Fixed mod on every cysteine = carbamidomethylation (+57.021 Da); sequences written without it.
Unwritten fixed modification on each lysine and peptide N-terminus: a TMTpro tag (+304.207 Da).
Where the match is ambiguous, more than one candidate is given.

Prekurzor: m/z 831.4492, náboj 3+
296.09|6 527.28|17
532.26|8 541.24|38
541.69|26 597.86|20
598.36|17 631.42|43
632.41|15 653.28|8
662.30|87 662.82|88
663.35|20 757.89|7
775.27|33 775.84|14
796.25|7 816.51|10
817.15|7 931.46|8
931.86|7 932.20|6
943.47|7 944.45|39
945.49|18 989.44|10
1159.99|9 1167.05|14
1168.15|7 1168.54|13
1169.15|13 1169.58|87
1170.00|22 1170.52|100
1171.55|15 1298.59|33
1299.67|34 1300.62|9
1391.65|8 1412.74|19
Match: GVAVPTDHLEPEQVEALVER
Posterior probability: 90%
Mods: only the fixed ones; Elemental formula: C103[13C]7H179N27[15N]2O36; Mass error: +0.6 ppm; Organism: Streptomyces formicae; Stretches of unproven order: G1-A3, P5-D7, P11-E12, Q13-A16, L17-E19
Peak assignments: 532.26 b3 | 541.24 b8^2+ | 597.86 b9^2+ | 631.42 b4 | 632.41 b4 isotope | 653.28 b10-H2O^2+ | 662.82 b10^2+ | 775.84 b12^2+ | 931.46 y16^2+ | 943.47 y8 | 944.45 b7 | 945.49 b7 isotope | 989.44 b16^2+ | 1159.99 b19^2+ | 1169.58 y10 | 1298.59 y11

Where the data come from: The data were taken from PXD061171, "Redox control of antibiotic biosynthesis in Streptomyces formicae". Derived from Streptomyces formicae. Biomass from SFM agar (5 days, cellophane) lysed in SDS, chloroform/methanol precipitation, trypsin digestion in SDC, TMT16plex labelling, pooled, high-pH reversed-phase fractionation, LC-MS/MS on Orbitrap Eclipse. Sample details: material: whole-cell biomass; medium: SFM agar; time: 5 days growth. The peptides result from digestion with trypsin. The spectra come from Orbitrap Eclipse, and fragmentation was by CID. The fragment scans are low resolution (about ±0.5 m/z).